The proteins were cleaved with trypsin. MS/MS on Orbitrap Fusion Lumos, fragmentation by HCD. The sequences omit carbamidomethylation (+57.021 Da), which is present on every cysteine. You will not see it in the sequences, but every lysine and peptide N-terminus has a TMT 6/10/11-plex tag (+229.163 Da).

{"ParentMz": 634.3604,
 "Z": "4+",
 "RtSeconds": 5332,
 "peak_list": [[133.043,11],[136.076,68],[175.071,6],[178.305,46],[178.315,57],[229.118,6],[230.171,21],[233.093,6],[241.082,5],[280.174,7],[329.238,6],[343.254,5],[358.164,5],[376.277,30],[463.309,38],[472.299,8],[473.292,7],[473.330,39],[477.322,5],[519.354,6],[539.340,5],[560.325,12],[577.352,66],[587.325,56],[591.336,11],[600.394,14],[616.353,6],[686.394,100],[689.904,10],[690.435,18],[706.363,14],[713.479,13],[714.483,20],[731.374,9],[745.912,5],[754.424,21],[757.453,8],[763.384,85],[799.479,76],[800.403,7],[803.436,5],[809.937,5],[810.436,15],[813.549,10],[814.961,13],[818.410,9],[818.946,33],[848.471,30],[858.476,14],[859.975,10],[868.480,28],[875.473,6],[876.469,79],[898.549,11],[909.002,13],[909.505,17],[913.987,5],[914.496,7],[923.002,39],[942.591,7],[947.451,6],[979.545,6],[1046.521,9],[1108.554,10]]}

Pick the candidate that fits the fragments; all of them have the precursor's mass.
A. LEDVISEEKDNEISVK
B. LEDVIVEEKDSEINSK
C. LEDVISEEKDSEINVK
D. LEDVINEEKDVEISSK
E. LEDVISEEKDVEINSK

B. Totals of matched b and y ions: 7 for A, 19 for B, 7 for C, 8 for D and 13 for E.

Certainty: 99%
Fragment ions:
229.118: internal VE
230.171: tag ion
280.174: y3-H2O 2+
343.254: b1
358.164: internal VEE
376.277: y1
463.309: y2
472.299: b2
473.292: internal KD
560.325: y3-NH3
577.352: y3
587.325: b3
616.353: internal EEK
686.394: b4
689.904: y8 2+
690.435: y4
745.912: y9-NH3 2+
754.424: y9 2+
757.453: b9 2+
799.479: b5
809.937: y10-H2O 2+
810.436: y10-NH3 2+
814.961: b10 2+
818.946: y10 2+
858.476: b11 2+
859.975: y11-NH3 2+
868.480: y11 2+
898.549: b6
914.496: b12-NH3 2+
923.002: b12 2+
979.545: b13 2+